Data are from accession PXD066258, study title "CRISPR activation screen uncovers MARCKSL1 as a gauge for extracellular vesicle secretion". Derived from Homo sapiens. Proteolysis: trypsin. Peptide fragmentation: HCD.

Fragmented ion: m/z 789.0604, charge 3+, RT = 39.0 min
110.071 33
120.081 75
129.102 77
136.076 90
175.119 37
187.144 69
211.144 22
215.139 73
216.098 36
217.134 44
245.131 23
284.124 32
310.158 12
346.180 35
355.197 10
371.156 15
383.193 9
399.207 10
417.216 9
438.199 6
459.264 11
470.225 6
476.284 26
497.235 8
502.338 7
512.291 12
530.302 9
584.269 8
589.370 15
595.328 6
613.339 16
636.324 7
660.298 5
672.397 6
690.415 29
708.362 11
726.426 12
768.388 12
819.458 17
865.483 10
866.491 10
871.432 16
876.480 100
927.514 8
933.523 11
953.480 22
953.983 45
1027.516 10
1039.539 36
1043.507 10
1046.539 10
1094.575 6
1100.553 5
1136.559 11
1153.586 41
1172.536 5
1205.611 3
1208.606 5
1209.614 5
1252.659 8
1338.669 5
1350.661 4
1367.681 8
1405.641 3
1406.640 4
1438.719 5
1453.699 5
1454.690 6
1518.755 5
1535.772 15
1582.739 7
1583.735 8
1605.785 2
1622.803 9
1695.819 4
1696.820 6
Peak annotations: -
Candidate: no peptide assigned